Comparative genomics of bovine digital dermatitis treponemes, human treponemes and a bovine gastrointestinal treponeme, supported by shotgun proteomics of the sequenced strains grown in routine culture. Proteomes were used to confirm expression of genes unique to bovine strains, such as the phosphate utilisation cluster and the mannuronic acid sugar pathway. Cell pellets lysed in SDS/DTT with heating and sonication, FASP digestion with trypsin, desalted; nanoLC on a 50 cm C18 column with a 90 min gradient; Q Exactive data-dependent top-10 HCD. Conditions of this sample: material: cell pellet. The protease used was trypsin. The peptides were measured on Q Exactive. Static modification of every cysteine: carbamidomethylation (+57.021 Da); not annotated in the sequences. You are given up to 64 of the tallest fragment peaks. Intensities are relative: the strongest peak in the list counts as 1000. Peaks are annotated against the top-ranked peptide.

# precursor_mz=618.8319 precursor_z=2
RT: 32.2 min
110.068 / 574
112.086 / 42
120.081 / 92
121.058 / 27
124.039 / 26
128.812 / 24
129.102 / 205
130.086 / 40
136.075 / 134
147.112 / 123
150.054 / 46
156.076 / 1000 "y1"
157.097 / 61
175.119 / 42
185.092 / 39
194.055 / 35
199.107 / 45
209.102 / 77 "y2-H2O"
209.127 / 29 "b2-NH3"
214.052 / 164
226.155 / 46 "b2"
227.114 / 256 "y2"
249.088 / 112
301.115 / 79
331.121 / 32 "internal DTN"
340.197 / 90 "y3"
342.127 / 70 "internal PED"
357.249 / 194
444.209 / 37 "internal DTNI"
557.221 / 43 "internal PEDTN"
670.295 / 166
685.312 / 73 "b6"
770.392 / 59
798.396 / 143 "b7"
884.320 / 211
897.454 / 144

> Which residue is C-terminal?
It is histidine (H).

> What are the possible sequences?
KPEDTNIVIAH, secure, 99%

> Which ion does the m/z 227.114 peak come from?
m/z 227.114 is identified as y2, representing the last 2 residues (AH), charge 1+.

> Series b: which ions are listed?
b2, b6 and b7.